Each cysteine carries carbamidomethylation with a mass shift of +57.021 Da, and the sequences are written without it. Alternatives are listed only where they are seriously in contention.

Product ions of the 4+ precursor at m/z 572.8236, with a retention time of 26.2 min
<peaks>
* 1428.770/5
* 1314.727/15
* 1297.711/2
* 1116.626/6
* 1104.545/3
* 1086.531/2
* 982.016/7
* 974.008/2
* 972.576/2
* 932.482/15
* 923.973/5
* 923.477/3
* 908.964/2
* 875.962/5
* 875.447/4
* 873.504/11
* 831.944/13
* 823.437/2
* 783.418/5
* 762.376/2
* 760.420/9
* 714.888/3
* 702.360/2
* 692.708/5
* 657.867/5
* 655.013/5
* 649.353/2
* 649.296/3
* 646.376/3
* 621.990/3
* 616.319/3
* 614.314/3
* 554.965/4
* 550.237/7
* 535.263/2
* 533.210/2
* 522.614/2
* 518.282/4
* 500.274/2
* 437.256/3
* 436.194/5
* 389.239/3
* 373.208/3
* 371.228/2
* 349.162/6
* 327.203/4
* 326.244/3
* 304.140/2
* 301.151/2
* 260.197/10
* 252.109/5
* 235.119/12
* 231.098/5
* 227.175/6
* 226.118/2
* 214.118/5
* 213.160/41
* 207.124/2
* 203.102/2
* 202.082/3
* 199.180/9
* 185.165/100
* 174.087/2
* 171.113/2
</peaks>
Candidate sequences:
  VIIVNSPHNPTGSVLNKEELK | high
Modified residues: none; Theoretical neutral mass: 2287.2536 Da; Mass error: +5.1 ppm; Explained intensity: 87%; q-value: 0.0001; Organism: Coprothermobacter proteolyticus; Precursor neutral mass: 2287.265 Da
Annotated peaks:
174.087: int(NS-CO)
185.165: a2
199.180: int(II-CO)
202.082: int(NS)
207.124: int(PH-CO)
213.160: b2
214.118: int(VN)
227.175: int(II)
235.119: int(PH)
252.109: int(HN)
260.197: y2
301.151: int(VNS)
326.244: b3
327.203: int(IVN)
349.162: int(PHN)
371.228: y3-H2O
389.239: y3
436.194: int(NSPH)
437.256: y7(2+)
500.274: y4-H2O
518.282: y4
522.614: y14(3+)
554.965: y15(3+)
621.990: y17(3+)
646.376: y5
649.353: y12-NH3(2+)
655.013: y18(3+)
657.867: y12(2+)
692.708: y19(3+)
714.888: y13(2+)
760.420: y6
783.418: y14(2+)
823.437: y15-NH3(2+)
831.944: y15(2+)
873.504: y7
923.477: y17-H2O(2+)
923.973: y17-NH3(2+)
932.482: y17(2+)
972.576: y8
982.016: y18(2+)
1116.626: y10
1297.711: y12-NH3
1314.727: y12
1428.770: y13

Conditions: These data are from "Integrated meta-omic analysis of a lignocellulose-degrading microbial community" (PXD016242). Conditions of this sample: organism: SEM1b microbial consortium (Ruminiclostridium thermocellum, Coprothermobacter proteolyticus, Methanothermobacter thermautotrophicus and others); material: cells from culture; medium: spruce cellulose medium; time: 23 h. The digesting enzyme was trypsin. Data were collected with HCD fragmentation on Q Exactive.